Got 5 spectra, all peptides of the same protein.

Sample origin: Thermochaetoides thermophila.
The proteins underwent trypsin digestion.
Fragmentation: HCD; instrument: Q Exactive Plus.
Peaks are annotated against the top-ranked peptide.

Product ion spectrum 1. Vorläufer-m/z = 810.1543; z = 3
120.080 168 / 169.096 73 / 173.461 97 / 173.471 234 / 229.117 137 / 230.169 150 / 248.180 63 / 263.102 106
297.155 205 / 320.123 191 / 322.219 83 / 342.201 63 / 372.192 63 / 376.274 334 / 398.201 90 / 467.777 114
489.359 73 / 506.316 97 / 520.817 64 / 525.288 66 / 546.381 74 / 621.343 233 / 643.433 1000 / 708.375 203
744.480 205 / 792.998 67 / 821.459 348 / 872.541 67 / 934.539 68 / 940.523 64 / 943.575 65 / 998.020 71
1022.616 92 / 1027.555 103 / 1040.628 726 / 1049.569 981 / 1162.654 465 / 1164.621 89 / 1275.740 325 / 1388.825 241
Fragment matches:
- 376.274: y1 +K[+229.1629]
- 489.359: y2 +I
- 546.381: y3 +G
- 643.433: y4 +P
- 322.219: y4++
- 744.480: y5 +T
- 872.541: y6 +Q
- 943.575: y7 +A
- 1040.628: y8 +P
- 520.817: y8++
- 506.316: b2 +[+229.1629]-YI
- 621.343: b3 +D
- 708.375: b4 +S
- 821.459: b5 +I
- 934.539: b6 +L
- 1049.569: b7 +D
- 1162.654: b8 +L
- 1275.740: b9 +L
- 1388.825: b10 +L
- 1022.616: y8-H2O
- 169.096: int. PA
- 229.117: int. ID
- 297.155: int. PAQ
- 342.201: int. ILD
- 398.201: int. PAQT
- 230.169: tag ion
Call: [+229.1629]-YIDSILDLLLPAQTPGIK[+229.1629], probability 0.99

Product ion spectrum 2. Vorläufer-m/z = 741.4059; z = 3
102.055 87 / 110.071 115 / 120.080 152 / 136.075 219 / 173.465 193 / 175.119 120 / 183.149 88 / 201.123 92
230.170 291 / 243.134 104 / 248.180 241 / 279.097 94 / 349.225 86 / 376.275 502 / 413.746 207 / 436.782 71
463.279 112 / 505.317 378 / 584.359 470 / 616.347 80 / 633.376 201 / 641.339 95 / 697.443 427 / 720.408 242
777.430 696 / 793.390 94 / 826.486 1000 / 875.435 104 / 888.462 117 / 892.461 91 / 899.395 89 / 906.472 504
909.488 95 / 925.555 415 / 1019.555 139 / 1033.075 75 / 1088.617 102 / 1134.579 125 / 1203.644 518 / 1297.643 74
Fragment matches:
- 376.275: y1 +K[+229.1629]
- 505.317: y2 +E
- 633.376: y3 +Q
- 720.408: y4 +S
- 777.430: y5 +G
- 906.472: y6 +E
- 1019.555: y7 +I
- 1134.579: y8 +D
- 1297.643: y9 +Y
- 584.359: b4
- 697.443: b5 +I
- 826.486: b6 +E
- 925.555: b7 +V
- 1088.617: b8 +Y
- 1203.644: b9 +D
- 616.347: y3-NH3
- 888.462: y6-H2O
- 243.134: int. IE
- 279.097: int. YD
- 102.055: E immonium
- 136.075: Y immonium
- 230.170: tag ion
Call: [+229.1629]-TGPVIEVYDIEGSQEK[+229.1629], probability 0.90

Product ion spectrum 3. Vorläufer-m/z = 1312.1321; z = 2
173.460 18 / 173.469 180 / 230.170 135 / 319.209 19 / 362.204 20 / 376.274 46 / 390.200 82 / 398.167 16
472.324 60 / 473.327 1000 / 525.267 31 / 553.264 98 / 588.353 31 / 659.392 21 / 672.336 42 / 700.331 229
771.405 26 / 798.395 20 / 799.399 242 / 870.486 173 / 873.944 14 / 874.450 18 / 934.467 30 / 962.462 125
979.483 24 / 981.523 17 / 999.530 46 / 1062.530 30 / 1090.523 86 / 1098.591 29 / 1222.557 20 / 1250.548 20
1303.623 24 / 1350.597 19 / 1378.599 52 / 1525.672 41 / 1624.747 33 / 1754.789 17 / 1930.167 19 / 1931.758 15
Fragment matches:
- 376.274: y1 +K[+229.1629]
- 473.327: y2 +P
- 588.353: y3 +D
- 659.392: y4 +A
- 870.486: y6 +PN
- 999.530: y7 +E
- 1098.591: y8 +V
- 390.200: b1 +[+229.1629]-C[+57.0215]
- 553.264: b2 +Y
- 700.331: b3 +F
- 799.399: b4 +V
- 962.462: b5 +Y
- 1090.523: b6 +Q
- 1250.548: b7 +C[+57.0215]
- 1378.599: b8 +Q
- 1525.672: b9 +F
- 1624.747: b10 +V
- 981.523: y7-H2O
- 362.204: a1
- 525.267: a2
- 672.336: a3
- 771.405: a4
- 934.467: a5
- 1062.530: a6
- 1222.557: a7
- 1303.623: parent-NH3++
- 398.167: int. PNAD
- 230.170: tag ion
Call: [+229.1629]-C[+57.0215]YFVYQC[+57.0215]QFVEPNADPK[+229.1629], probability 0.99

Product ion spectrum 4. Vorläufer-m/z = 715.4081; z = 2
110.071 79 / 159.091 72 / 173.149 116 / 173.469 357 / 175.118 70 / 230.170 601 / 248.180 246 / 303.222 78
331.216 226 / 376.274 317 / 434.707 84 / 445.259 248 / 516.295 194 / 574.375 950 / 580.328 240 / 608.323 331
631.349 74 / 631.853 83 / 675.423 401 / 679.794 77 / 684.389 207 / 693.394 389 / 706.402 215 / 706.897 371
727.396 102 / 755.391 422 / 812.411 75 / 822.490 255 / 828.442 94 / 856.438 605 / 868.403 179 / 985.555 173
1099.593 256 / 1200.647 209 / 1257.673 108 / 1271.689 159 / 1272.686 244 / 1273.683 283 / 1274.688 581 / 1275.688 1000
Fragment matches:
- 376.274: y1 +K[+229.1629]
- 574.375: y3 +PT
- 675.423: y4 +T
- 822.490: y5 +F
- 985.555: y6 +Y
- 1099.593: y7 +N
- 331.216: b1 +[+229.1629]-T
- 445.259: b2 +N
- 608.323: b3 +Y
- 755.391: b4 +F
- 856.438: b5 +T
- 303.222: a1
- 580.328: a3
- 727.396: a4
- 828.442: a5
- 706.402: parent-H2O++
- 706.897: parent-NH3++
- 230.170: tag ion
Call: [+229.1629]-TNYFTPTK[+229.1629], probability 0.99

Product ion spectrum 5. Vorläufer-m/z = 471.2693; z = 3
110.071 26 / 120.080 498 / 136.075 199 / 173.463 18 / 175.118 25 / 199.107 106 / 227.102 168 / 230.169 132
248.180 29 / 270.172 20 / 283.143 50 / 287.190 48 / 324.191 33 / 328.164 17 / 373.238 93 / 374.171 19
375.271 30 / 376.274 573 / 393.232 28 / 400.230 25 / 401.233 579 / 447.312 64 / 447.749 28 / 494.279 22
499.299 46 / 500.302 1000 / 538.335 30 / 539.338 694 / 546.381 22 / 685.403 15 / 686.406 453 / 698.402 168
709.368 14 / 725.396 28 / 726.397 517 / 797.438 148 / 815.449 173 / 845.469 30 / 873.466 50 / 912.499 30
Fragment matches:
- 376.274: y1 +K[+229.1629]
- 539.338: y2 +Y
- 270.172: y2++
- 686.406: y3 +F
- 815.449: y4 +E
- 912.499: y5 +P
- 287.190: b1 +[+229.1629]-G
- 401.233: b2 +N
- 500.302: b3 +V
- 726.397: b5 +PE
- 873.466: b6 +F
- 797.438: y4-H2O
- 447.749: y5-H2O++
- 709.368: b5-NH3
- 373.238: a2
- 698.402: a5
- 845.469: a6
- 199.107: int. PE-CO
- 227.102: int. PE
- 374.171: int. PEF
- 120.080: F immonium
- 136.075: Y immonium
- 230.169: tag ion
Call: [+229.1629]-GNVPEFYK[+229.1629], probability 0.99

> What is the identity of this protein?
NAD-specific glutamate dehydrogenase (CTHT_0027020, G0S6V6, Chaetomium thermophilum).

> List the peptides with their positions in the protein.
CYFVYQCQFVEPNADPK (252-268), TGPVIEVYDIEGSQEK (303-318), TNYFTPTK (550-557), YIDSILDLLLPAQTPGIK (666-683), GNVPEFYK (964-971).

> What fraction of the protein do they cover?
6% of the sequence (67 out of 1103 residues).